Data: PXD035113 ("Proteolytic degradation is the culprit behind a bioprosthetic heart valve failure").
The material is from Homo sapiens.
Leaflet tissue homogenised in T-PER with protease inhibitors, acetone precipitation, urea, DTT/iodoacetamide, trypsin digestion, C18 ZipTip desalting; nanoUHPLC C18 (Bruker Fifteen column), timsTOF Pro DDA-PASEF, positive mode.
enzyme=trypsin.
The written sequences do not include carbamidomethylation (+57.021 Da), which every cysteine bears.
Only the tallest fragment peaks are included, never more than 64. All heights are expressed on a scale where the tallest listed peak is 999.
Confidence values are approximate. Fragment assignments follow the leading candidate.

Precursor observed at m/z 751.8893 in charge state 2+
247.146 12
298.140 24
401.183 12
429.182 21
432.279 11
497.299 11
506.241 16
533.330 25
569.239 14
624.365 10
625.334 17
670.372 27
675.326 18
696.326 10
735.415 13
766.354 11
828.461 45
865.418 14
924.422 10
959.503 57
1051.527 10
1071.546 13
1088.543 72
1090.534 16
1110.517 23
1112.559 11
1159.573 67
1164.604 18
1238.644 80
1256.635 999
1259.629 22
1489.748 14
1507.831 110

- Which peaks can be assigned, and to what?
  432.279 is y(4)+, 533.330 is y(5)+, 828.461 is y(8)+, 959.503 is y(9)+, 1088.543 is y(10)+, 1159.573 is y(11)+, 1256.635 is y(12)+, 247.146 is b(2)+, 675.326 is b(6)+, 298.140 is PAE internal, 429.182 is PAEM internal

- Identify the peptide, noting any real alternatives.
  #1 FVPAEMGTHTVSVK (0.99)

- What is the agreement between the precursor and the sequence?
  A theoretical m/z of 751.8872 puts the error at +2.8 ppm.

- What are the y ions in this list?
  y4, y5, y8, y9, y10, y11 and y12.

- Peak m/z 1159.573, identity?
  You are looking at y(11)+ at m/z 1159.573, which corresponds to the last 11 residues (AEMGTHTVSVK), charge 1+.

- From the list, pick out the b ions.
  b2 and b6.